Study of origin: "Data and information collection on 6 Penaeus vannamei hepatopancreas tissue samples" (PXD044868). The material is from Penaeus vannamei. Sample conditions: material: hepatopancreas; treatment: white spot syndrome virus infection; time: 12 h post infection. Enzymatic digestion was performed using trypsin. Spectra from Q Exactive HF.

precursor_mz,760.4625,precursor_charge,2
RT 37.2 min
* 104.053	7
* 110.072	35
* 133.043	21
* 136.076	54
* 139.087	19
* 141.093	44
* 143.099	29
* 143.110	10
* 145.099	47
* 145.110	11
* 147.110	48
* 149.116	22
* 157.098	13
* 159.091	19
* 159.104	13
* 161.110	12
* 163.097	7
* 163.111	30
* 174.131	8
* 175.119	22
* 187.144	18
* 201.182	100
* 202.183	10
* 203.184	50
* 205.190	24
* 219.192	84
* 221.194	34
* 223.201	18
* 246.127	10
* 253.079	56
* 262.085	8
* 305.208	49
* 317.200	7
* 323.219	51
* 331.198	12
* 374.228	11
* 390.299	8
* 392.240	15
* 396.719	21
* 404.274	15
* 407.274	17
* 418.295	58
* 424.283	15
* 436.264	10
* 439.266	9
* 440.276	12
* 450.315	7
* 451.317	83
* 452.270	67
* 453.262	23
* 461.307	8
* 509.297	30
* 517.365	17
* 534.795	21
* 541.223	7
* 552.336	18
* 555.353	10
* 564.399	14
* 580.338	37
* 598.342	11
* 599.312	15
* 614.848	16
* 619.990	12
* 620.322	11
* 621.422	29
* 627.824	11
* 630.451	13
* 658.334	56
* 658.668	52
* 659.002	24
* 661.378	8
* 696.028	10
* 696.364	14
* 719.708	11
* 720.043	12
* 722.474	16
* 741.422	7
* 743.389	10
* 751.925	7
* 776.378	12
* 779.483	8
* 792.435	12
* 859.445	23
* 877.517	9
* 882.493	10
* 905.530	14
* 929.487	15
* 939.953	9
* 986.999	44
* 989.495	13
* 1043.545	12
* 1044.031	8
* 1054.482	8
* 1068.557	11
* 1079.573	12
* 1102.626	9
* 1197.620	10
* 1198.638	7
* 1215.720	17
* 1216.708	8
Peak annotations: -
Peptide call: not identified